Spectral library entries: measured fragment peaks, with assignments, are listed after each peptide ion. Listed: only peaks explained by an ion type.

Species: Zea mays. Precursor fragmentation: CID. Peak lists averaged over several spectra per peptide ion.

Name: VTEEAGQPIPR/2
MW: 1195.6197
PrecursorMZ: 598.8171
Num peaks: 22
231.093 11 int TE
259.086 8 int EE
272.168 19 y2
360.133 10 int TEE
459.206 17 b4
482.300 72 y4
530.237 11 b5
549.275 6 y10(2+)
587.262 5 b6
589.803 11 precursor-H2O(2+)
593.331 5 y5-NH3
610.361 12 y5
667.378 95 y6
697.300 4 b7-H2O
715.308 10 b7
738.415 100 y7
849.446 5 y8-H2O
867.458 74 y8
925.453 4 b9
978.483 5 y9-H2O
996.497 74 y9
1097.543 22 y10
Estimated probability: 99%

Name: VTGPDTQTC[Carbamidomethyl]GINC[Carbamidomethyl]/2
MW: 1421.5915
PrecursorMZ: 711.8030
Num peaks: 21
276.055 50 y2-NH3
293.085 65 y2
314.127 29 int PDT
463.185 37 y4
470.205 29 b5
606.201 40 y5-NH3
623.223 90 y5
681.302 49 b7-H2O
699.323 86 b7
707.238 30 y6-NH3
724.272 100 y6
782.362 40 b8-H2O
800.370 55 b8
960.393 39 b9
961.408 43 b9 isotope
1000.408 48 b10-NH3
1017.414 45 b10
1102.501 29 a11
1130.512 67 b11
1131.501 53 b11 isotope
1244.551 48 b12
Estimated probability: 99%